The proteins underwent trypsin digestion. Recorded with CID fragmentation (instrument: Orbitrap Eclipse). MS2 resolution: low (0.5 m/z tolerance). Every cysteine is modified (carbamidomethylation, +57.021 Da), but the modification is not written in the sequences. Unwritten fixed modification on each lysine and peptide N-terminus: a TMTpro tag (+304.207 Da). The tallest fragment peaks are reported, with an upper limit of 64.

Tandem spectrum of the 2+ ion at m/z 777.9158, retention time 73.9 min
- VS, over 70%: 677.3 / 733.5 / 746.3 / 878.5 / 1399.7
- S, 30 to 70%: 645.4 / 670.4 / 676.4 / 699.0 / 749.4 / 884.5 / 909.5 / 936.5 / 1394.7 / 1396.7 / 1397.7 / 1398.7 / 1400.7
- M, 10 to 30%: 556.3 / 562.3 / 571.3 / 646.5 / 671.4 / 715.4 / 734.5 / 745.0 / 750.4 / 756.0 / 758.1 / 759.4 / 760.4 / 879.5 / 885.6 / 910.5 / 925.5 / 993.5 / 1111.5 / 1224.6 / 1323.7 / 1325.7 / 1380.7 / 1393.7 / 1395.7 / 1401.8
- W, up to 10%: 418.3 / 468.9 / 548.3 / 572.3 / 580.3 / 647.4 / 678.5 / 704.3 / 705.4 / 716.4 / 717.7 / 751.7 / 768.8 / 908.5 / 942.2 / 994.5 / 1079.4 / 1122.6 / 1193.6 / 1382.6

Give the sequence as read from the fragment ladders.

The precursor's neutral mass is 1553.817 Da, given m/z 777.9158 and charge 2+.

y ions, from the C-terminus, starting at water plus a proton (19.018):
y ion 878.5: +859.5 = a stretch that the mass alone does not identify
y ion 993.5: +115.0 = D
y ion 1122.6: +129.1 = E
y ion 1193.6: +71.0 = A
Mass difference, last y ion to MH+: 361.2 = G with the terminal +304.21

b-ion ladder, read starting at the N-terminus, from a single proton (1.007):
b ion 562.3: +561.3 = possibly A + W, or C(+57.02) + P, or E + Q, or R + T, after taking off the terminal +304.21
b ion 677.3: +115.0 = D
b ion 925.5: +248.2 = possibly F + T, or M(+15.99) + T
b ion 1111.5: +186.0 = W
b ion 1224.6: +113.1 = L/I
b ion 1323.7: +99.1 = V
b ion 1380.7: +57.0 = G
Last b ion to MH+ minus water: 156.1 = R

From these steps alone: GAED<gap 248.2>WLVGR. Mass does not tell L from I, so L stands for either.

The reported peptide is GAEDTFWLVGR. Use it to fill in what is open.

- TF: calculated 248.116, observed 248.2
Calculated mass 1553.816 Da; observed 1553.817 Da.

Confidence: 99%
Fragment ions: 562.3 b3; 677.3 b4; 678.5 b4+i; 768.8 precursor-H2O²⁺; 878.5 y7; 879.5 y7+i; 925.5 b6; 993.5 y8; 994.5 y8+i; 1111.5 b7; 1122.6 y9; 1193.6 y10; 1224.6 b8; 1323.7 b9; 1380.7 b10